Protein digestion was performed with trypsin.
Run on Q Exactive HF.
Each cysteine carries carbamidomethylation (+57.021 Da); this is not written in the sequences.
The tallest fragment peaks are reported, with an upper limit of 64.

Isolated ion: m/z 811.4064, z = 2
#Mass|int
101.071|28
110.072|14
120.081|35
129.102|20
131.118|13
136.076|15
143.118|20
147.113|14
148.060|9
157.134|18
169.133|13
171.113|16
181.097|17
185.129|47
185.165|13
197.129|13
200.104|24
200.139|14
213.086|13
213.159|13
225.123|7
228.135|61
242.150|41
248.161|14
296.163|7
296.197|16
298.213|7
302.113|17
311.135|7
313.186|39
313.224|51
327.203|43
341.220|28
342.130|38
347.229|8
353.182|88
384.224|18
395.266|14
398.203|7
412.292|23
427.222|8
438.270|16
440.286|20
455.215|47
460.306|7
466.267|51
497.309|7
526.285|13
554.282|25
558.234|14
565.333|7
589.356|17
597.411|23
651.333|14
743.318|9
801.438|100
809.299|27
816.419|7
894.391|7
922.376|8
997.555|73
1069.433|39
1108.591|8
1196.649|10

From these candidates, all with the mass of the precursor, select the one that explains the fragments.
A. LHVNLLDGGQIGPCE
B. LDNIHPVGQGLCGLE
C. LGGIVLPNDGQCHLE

Answer: C
Matched b and y ions per candidate: 1 for A, 1 for B and 9 for C.

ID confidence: 99%
Identified fragments:
imm Q: 101.071
imm H: 110.072
a2: 143.118
y1: 148.060
b2: 171.113
a3: 200.139
b3: 228.135
a4: 313.224
b4: 341.220
y3: 398.203
a5: 412.292
b5: 440.286
y4: 558.234
y6: 743.318
y9: 1069.433